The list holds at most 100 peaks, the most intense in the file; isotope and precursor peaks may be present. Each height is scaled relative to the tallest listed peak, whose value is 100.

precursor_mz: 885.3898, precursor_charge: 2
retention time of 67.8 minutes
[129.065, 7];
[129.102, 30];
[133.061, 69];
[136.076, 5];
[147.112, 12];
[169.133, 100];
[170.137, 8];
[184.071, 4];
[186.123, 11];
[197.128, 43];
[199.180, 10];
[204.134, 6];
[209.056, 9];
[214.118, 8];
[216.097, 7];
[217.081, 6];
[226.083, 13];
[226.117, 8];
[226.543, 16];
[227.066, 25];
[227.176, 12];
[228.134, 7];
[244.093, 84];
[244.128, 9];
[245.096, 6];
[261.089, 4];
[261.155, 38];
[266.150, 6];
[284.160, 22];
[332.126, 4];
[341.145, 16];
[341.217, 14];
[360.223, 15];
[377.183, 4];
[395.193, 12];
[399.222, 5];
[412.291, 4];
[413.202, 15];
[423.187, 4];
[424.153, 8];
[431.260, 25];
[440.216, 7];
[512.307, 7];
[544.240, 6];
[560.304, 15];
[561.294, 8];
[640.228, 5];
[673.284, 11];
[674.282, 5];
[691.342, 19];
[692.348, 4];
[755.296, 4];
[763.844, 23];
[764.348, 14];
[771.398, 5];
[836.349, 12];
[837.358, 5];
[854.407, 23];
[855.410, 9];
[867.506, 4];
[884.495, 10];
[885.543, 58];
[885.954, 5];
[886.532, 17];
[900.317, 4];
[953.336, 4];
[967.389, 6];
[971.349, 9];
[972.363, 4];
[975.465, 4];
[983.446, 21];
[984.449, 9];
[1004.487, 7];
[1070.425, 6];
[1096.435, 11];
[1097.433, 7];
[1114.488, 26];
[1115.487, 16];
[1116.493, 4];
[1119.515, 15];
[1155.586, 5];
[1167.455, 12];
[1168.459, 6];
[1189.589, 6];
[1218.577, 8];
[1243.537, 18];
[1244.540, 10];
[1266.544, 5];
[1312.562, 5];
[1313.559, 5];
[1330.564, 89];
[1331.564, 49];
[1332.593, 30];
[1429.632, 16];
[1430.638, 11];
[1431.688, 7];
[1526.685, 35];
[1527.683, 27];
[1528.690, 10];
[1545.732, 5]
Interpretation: DQPVSEMEYMEAVNK
Certainty: 99%
Mods: none | Formula: C74H116N18O28S2 | Monoisotopic mass: 1768.7648 Da | Explained intensity: 68% | Backbone bonds with an ion: 13 of 14 | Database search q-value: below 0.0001 | Cleavage: one end was not made by the enzyme
Explained peaks:
  129.102 y1-H2O
  136.076 immonium Y
  147.112 y1
  169.133 int. PV-CO
  170.137 int. PV-CO iso1
  186.123 int. VN-CO
  197.128 int. PV
  214.118 int. VN
  216.097 a2
  217.081 int. SE
  226.083 b2-H2O
  226.117 int. QP
  227.066 b2-NH3
  244.093 b2
  244.128 y2-NH3
  245.096 b2 iso1
  261.089 int. EM
  261.155 y2
  266.150 int. PVS-H2O
  284.160 int. PVS
  332.126 int. MEA
  341.145 b3
  360.223 y3
  413.202 int. PVSE
  423.187 b4-NH3
  424.153 int. MEY
  431.260 y4
  440.216 b4
  544.240 int. PVSEM
  560.304 y5
  673.284 int. PVSEME
  674.282 int. PVSEME iso1
  691.342 y6
  692.348 y6 iso1
  763.844 y13++
  764.348 y13++ iso1
  854.407 y7
  855.410 y7 iso1
  983.446 y8
  984.449 y8 iso1
  1114.488 y9
  1115.487 y9 iso1
  1116.493 y9 iso2
  1243.537 y10
  1244.540 y10 iso1
  1312.562 y11-H2O
  1313.559 y11-H2O iso1
  1330.564 y11
  1331.564 y11 iso1
  1429.632 y12
  1430.638 y12 iso1
  1526.685 y13
  1527.683 y13 iso1
  1528.690 y13 iso2

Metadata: Species of origin: Fervidobacterium pennivorans DSM 9078. Sample details: strain: DSM 9078; genome: CP003260. Proteolysis was carried out with trypsin. The spectra were recorded on Orbitrap Exploris 480.